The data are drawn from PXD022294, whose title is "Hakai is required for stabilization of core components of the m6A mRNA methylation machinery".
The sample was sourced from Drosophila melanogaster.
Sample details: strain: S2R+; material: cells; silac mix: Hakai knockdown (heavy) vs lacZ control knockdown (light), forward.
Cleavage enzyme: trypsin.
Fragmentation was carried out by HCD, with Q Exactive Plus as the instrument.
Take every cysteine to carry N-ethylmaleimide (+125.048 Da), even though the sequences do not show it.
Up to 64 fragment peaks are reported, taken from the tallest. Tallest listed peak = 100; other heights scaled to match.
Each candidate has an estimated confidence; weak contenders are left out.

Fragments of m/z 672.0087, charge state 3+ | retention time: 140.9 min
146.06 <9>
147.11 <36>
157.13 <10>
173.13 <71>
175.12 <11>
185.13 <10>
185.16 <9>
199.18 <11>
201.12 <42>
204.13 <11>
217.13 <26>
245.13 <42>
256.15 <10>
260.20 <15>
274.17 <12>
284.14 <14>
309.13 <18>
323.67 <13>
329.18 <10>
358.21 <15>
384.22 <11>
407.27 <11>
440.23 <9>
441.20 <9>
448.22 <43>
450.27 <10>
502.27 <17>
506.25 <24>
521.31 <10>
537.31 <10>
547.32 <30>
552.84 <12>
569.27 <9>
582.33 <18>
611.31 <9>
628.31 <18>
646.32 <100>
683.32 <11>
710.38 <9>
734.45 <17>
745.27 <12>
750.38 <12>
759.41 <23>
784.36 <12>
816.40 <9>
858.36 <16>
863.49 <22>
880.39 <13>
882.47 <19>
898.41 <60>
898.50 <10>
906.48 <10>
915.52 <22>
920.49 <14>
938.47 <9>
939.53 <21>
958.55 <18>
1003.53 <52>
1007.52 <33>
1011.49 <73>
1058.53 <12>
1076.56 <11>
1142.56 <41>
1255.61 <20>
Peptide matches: {"[Acetyl]-HFIENTNLPFLPTPM[Oxidation]GK": "weak, 60%", "something else": "weak, 40%"}
Interpreted peaks:
146.06 <9> = ?
147.11 <36> = y_1
157.13 <10> = ?
173.13 <71> = ?
175.12 <11> = ?
185.13 <10> = ?
185.16 <9> = ?
199.18 <11> = ?
201.12 <42> = ?
204.13 <11> = y_2
217.13 <26> = int(PF-CO)
245.13 <42> = int(PF)
256.15 <10> = ?
260.20 <15> = ?
274.17 <12> = ?
284.14 <14> = ?
309.13 <18> = ?
323.67 <13> = y_6++
329.18 <10> = int(TNL)
358.21 <15> = int(LPF)
384.22 <11> = y_4-CH4SO
407.27 <11> = ?
440.23 <9> = b_3
441.20 <9> = ?
448.22 <43> = y_4
450.27 <10> = ?
502.27 <17> = y_9++
506.25 <24> = b_8++
521.31 <10> = ?
537.31 <10> = ?
547.32 <30> = ?
552.84 <12> = ?
569.27 <9> = b_4
582.33 <18> = y_6-CH4SO
611.31 <9> = ?
628.31 <18> = b_10++
646.32 <100> = y_6
683.32 <11> = b_5
710.38 <9> = ?
734.45 <17> = ?
745.27 <12> = ?
750.38 <12> = ?
759.41 <23> = y_7
784.36 <12> = b_6
816.40 <9> = ?
858.36 <16> = ?
863.49 <22> = ?
880.39 <13> = b_7-H2O
882.47 <19> = ?
898.41 <60> = b_7
898.50 <10> = ?
906.48 <10> = y_8
915.52 <22> = ?
920.49 <14> = ?
938.47 <9> = ?
939.53 <21> = y_9-CH4SO
958.55 <18> = ?
1003.53 <52> = y_9
1007.52 <33> = p++
1011.49 <73> = b_8
1058.53 <12> = ?
1076.56 <11> = ?
1142.56 <41> = ?
1255.61 <20> = b_10